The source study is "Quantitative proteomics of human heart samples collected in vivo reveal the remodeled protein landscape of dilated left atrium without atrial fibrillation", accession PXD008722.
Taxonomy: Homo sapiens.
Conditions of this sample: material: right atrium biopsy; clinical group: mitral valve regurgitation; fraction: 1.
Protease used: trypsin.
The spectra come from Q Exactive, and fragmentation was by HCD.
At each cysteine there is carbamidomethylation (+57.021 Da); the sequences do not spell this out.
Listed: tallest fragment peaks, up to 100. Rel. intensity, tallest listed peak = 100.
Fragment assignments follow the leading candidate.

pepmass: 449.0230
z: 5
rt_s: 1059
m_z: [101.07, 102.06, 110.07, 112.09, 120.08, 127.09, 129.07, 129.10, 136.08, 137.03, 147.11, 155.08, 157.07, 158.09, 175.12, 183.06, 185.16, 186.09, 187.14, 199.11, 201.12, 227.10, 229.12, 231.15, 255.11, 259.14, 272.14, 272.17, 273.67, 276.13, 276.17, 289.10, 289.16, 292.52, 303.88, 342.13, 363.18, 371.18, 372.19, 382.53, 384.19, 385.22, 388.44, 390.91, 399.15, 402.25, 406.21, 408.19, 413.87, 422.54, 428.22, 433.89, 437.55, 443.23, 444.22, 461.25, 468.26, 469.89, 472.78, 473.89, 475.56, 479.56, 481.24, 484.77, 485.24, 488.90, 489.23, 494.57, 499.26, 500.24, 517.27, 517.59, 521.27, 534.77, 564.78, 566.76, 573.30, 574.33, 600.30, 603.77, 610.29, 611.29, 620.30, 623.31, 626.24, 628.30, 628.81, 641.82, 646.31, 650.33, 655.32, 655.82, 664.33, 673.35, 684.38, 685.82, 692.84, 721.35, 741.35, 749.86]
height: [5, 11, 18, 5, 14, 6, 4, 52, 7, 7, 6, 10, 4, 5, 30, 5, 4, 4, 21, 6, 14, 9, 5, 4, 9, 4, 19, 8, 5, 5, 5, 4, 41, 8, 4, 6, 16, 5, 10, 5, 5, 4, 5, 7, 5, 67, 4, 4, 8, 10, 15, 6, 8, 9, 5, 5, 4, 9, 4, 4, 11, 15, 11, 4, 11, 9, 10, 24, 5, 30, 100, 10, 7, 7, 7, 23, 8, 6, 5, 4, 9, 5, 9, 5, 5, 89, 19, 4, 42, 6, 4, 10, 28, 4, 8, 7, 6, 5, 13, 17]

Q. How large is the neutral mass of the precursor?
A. That works out to 2240.079 Da: (m/z − 1.00728) × 5.

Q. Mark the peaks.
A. {"y1 +R": 175.12, "y2 +N": 289.16, "y3 +L": 402.25, "y4 +D": 517.27, "y4++": 259.14, "y5 +E": 646.31, "y6++ +P": 372.19, "b2 +KF": 276.17, "b4 +QG": 461.25, "b5 +I": 574.33, "b8++ +KHE": 484.77, "b9++ +C": 564.78, "b10++ +Q": 628.81, "b11++ +A": 664.33, "b12++ +N": 721.35, "b12+++": 481.24, "b13++ +G": 749.86, "b13+++": 500.24, "y1-NH3": 158.09, "y2-NH3": 272.14, "y3-NH3": 385.22, "y4-H2O": 499.26, "y5-H2O": 628.30, "y6-H2O++": 363.18, "b4-NH3": 444.22, "b10-NH3++": 620.30, "b11-H2O++": 655.32, "b11-NH3++": 655.82, "b13-NH3++": 741.35, "internal-GP-CO": 127.09, "internal-GP": 155.08, "internal-QG": 186.09, "internal-PE-CO": 199.11, "internal-DL-CO": 201.12, "internal-PE": 227.10, "internal-DL": 229.12, "internal-FQ": 276.13, "internal-CQ": 289.10, "internal-PED": 342.13, "internal-GPED": 399.15, "Q immonium": 101.07, "E immonium": 102.06, "H immonium": 110.07, "R-NH3 immonium": 112.09, "F immonium": 120.08}

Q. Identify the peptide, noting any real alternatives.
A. KFQGIKHECQANGPEDLNR (99%)

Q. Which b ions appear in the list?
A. b2, b4, b5, b8, b9, b10, b11, b12 and b13.

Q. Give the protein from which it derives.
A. Destrin (DSTN, P60981), residues 127 to 145.

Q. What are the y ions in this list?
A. y1, y2, y3, y4, y5 and y6.